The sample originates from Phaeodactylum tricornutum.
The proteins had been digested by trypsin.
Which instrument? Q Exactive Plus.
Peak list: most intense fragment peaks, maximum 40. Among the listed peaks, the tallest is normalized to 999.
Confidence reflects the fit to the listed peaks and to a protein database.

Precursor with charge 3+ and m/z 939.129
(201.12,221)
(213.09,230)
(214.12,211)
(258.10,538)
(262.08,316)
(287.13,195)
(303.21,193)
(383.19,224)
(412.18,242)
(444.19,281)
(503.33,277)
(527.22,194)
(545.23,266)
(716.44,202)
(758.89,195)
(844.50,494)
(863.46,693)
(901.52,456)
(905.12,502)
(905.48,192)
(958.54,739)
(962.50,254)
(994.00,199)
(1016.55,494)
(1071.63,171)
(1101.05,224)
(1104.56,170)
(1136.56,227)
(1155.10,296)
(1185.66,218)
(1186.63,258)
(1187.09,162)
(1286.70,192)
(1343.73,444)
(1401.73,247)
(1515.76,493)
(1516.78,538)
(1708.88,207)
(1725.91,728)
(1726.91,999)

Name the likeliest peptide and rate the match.
  DAAWTANVNM[Oxidation]PID[Carbamidomethyl]GTNINGANVSIKR - 0.90

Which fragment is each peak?
201.12,internal SI
214.12,internal NV
258.10,b3
262.08,internal NM[Oxidation]
287.13,internal TAN
303.21,y2
383.19,internal PID[Carbamidomethyl]
444.19,b4
503.33,y4
527.22,b5-18
545.23,b5
716.44,y6
844.50,y8
863.46,y16(2+)
958.54,y9
994.00,y18(2+)
1071.63,y10
1185.66,y11
1286.70,y12
1343.73,y13
1515.76,y14
1516.78,y14+i
1708.88,y16-17
1725.91,y16
1726.91,y16+i

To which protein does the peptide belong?
Gfo/Idh/MocA-like oxidoreductase N-terminal domain-containing protein (PHATRDRAFT_49287, B7GA38), residues 234 to 259; the same sequence is also encoded elsewhere (other genes: 1).